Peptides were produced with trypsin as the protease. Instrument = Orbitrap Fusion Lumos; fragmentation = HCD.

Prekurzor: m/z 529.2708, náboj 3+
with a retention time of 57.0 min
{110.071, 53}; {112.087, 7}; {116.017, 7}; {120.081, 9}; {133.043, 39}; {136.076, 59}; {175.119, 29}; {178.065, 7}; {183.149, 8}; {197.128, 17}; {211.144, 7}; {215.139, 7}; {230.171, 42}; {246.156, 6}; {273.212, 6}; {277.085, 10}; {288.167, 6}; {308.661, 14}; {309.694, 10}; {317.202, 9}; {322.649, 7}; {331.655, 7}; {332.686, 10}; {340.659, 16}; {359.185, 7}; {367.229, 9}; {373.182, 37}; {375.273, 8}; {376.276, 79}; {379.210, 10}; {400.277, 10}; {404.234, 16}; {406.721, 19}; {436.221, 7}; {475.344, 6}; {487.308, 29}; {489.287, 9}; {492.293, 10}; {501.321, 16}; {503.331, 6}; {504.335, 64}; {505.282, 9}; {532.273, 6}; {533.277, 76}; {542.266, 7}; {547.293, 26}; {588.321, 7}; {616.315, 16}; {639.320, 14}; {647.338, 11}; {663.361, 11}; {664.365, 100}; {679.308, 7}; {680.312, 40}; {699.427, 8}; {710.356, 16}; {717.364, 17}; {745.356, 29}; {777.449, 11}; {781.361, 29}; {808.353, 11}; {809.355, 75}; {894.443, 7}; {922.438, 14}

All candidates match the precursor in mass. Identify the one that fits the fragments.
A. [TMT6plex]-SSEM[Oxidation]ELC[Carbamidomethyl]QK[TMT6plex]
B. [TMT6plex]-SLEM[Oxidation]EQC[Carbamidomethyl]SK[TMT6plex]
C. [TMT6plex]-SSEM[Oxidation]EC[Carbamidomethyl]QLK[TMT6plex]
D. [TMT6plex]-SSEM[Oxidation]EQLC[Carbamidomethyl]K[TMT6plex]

Pick A, [TMT6plex]-SSEM[Oxidation]ELC[Carbamidomethyl]QK[TMT6plex]. Matches (b and y ions) = 11 for A, 2 for B, 7 for C and 7 for D.

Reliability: 0.99
Fragment assignments:
imm C(cam)	133.043
cleaved tag	230.171
int(EM[Oxidation])	277.085
b1	317.202
y3^2	332.686
y1	376.276
b2	404.234
y2-NH3	487.308
y2	504.335
a3	505.282
b3	533.277
b4-CH4SO	616.315
y3-NH3	647.338
y3	664.365
b4	680.312
b5-CH4SO	745.356
y4	777.449
a5	781.361
b5	809.355
a6	894.443
b6	922.438